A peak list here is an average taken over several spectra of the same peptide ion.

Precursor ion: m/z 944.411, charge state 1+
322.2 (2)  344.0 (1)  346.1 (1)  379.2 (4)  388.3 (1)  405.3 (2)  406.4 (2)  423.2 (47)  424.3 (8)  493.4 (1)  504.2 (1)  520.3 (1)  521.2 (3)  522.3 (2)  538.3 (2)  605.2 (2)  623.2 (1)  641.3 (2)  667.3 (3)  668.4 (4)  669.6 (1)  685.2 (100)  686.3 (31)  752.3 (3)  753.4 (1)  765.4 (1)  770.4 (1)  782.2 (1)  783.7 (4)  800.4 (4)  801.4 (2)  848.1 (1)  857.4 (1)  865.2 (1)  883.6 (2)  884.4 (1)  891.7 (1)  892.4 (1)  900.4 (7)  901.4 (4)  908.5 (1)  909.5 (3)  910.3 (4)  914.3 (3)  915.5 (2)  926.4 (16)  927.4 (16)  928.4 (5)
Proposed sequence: SGDFDTFR
Probability correct: 0.99
Modifications: none
Formula: C41H57N11O15
Theoretical neutral mass: 943.4036 Da
Share of listed intensity explained: 75%
Cleavages seen: 4 of 7
Protein match: Transcription termination/antitermination protein NusA (nusA, P0AFF6)
Residues the ladder does not order: S1-G2, T6-R8
Fragment matches:
322.2 (2)(?)  344.0 (1)(?)  346.1 (1)(?)  379.2 (4)(?)  388.3 (1)(?)  405.3 (2)(?)  406.4 (2)(?)  423.2 (47)(y(3))  424.3 (8)(y(3) 13C)  493.4 (1)(?)  504.2 (1)(?)  520.3 (1)(?)  521.2 (3)(?)  522.3 (2)(?)  538.3 (2)(y(4))  605.2 (2)(b(6)-H2O)  623.2 (1)(?)  641.3 (2)(?)  667.3 (3)(?)  668.4 (4)(?)  669.6 (1)(?)  685.2 (100)(y(5))  686.3 (31)(y(5) 13C)  752.3 (3)(b(7)-H2O)  753.4 (1)(b(7)-H2O 13C)  765.4 (1)(?)  770.4 (1)(?)  782.2 (1)(?)  783.7 (4)(?)  800.4 (4)(y(6))  801.4 (2)(y(6) 13C)  848.1 (1)(?)  857.4 (1)(?)  865.2 (1)(?)  883.6 (2)(?)  884.4 (1)(?)  891.7 (1)(?)  892.4 (1)(?)  900.4 (7)(?)  901.4 (4)(?)  908.5 (1)(?)  909.5 (3)(?)  910.3 (4)(?)  914.3 (3)(?)  915.5 (2)(?)  926.4 (16)(parent-H2O)  927.4 (16)(parent-NH3)  928.4 (5)(?)

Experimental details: Sample from Escherichia coli. Note that fragmentation was by CID. Fragment masses are of low resolution, good to about 0.5 m/z.